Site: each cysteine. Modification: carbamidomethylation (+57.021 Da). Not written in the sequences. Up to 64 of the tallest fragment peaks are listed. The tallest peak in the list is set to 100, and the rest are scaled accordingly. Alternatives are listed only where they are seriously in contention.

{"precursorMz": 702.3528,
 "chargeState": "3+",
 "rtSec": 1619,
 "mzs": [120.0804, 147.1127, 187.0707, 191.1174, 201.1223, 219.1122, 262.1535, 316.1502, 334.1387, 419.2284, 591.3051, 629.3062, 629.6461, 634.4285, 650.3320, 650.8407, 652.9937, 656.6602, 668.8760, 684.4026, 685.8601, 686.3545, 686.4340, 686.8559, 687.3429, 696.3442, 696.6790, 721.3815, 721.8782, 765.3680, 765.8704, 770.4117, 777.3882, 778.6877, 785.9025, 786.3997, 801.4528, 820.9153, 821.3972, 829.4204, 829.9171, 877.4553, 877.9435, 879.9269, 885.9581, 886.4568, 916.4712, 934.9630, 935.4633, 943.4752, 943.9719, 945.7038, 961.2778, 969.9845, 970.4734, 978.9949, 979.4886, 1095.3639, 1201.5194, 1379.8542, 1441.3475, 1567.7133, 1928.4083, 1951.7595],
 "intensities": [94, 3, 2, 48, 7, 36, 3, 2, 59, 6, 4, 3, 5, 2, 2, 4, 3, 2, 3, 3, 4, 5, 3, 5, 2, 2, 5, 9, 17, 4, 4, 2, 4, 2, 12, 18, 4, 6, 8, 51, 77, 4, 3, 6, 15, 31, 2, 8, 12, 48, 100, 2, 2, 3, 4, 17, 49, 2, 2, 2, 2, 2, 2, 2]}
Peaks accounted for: 120.0804: immonium F; 147.1127: y1; 187.0707: int AD; 191.1174: a2; 201.1223: y2-NH3; 219.1122: b2; 316.1502: int DLS; 334.1387: b3; 591.3051: y16+++; 629.6461: y17+++; 650.8407: y11++; 686.3545: y12++; 686.4340: y6; 686.8559: y12++ isotope; 696.3442: prec-H2O+++; 696.6790: prec-NH3+++; 721.8782: y13++; 777.3882: y14-H2O++; 786.3997: y14++; 801.4528: y7; 820.9153: y15-H2O++; 821.3972: y15-NH3++; 829.9171: y15++; 877.4553: y16-H2O++; 877.9435: y16-NH3++; 886.4568: y16++; 916.4712: y8; 934.9630: y17-H2O++; 935.4633: y17-H2O++ isotope; 943.9719: y17++; 970.4734: y18-H2O++; 979.4886: y18++
Matches:
  FADLSEAANRNN(+0.98)DALRQAK (55%)
  FADLSEAANRN(+0.98)NDALRQAK (20%)
  FADLSEAAN(+0.98)RNNDALRQAK (15%)
Taxon: Homo sapiens
Precursor neutral mass: 2104.037 Da

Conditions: Sample source (organism): Homo sapiens. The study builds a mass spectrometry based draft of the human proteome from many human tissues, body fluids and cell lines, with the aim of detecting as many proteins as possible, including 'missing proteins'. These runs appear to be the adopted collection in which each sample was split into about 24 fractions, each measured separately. enzyme=trypsin. For these spectra the fragmentation method was HCD.